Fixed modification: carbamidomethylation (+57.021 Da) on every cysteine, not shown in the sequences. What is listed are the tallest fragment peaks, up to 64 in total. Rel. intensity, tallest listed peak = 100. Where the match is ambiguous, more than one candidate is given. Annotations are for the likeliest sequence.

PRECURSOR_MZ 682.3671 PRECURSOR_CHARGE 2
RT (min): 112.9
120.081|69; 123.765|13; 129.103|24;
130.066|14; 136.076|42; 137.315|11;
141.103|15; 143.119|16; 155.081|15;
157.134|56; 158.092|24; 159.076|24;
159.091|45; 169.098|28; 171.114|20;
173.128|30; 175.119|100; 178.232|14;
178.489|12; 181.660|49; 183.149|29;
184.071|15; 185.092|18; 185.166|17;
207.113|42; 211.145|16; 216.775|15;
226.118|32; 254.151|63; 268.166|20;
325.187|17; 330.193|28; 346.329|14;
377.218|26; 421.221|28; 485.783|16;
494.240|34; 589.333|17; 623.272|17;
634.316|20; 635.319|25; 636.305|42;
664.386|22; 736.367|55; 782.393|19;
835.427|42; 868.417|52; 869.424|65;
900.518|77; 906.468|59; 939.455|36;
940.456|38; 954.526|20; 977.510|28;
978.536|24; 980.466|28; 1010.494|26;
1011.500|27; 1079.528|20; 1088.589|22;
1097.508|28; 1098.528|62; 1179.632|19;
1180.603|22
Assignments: 120.081 = Imm-F, 157.134 = a2, 158.092 = y1-NH3, 175.119 = y1, 268.166 = b3-H2O, 494.240 = y4, 623.272 = y5, 736.367 = y6, 835.427 = y7, 906.468 = y8, 977.510 = y9
Candidate: ALTTAAVLEGFDR (prob. 99%)
Modifications: none
Molecular formula: C60H98N16O20
Mass error: +3.9 ppm
Share of listed intensity explained: 26%
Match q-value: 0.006
Species: Mycobacterium tuberculosis
Measured neutral mass: 1362.720 Da
Order not fixed by the main ion series: A1-T4, G10-D12
Looks chimeric with: ASLATDSWLSAASFQETTR/3 at m/z 681.33, with 159.076 = b2, 634.316 = y5, 868.417 = y7, 939.455 = y8, 1010.494 = y9

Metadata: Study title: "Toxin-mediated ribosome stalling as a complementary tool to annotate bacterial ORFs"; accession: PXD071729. The sample originates from Mycobacterium tuberculosis H37Rv. The proteins underwent trypsin digestion. Spectra from Orbitrap Eclipse.